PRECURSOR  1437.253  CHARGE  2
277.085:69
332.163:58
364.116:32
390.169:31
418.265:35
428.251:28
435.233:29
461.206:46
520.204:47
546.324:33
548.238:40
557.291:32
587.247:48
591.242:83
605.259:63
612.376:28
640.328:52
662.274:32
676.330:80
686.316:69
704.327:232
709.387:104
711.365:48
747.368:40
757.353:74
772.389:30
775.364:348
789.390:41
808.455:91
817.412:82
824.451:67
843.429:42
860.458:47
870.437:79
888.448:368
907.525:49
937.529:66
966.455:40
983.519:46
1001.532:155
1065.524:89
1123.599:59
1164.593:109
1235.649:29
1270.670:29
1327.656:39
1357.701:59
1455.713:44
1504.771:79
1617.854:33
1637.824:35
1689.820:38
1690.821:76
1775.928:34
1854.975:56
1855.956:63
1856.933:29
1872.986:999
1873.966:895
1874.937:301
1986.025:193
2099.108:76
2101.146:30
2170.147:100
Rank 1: AIM[Oxidation]ESGVALLPGTIFSFSEVVYQTVAK
Confidence: confident
Could also be: none found
PTMs: oxidation on M3
Molecular formula: C132H209N29O40S
Calculated mass: 2872.4932 Da
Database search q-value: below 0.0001
Protein's organism: Mus musculus
Precursor neutral mass: 2872.491 Da
Ions assigned: 277.09 is M[Oxidation]E internal; 332.16 is b3; 364.12 is M[Oxidation]ES internal; 390.17 is IM[Oxidation]E internal; 418.27 is y4; 461.21 is b4; 546.32 is y5; 548.24 is b5; 587.25 is b6-H2O; 605.26 is b6; 640.33 is b7-CH4SO; 676.33 is a7; 686.32 is b7-H2O; 704.33 is b7; 709.39 is y6; 711.37 is b8-CH4SO; 747.37 is a8; 757.35 is b8-H2O; 775.36 is b8; 808.46 is y7; 824.45 is b9-CH4SO; 860.46 is a9; 870.44 is b9-H2O; 888.45 is b9; 907.53 is y8; 937.53 is b10-CH4SO; 983.52 is b10-H2O; 1001.53 is b10; 1123.60 is y10; 1270.67 is y11; 1357.70 is y12; 1504.77 is y13; 1617.85 is y14; 1775.93 is y16; 1854.98 is y17-H2O; 1855.96 is y17-NH3; 1872.99 is y17

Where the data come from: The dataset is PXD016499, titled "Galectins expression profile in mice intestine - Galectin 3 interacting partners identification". Sampled organism(s): Mus musculus. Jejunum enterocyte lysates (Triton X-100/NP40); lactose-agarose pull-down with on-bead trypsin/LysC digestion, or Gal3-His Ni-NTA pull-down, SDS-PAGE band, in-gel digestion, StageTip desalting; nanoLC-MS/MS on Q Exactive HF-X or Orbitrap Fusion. Sample details: strain: C57BL/6; material: jejunum enterocytes. The protein sample was treated with trypsin for digestion. The data were collected using HCD fragmentation.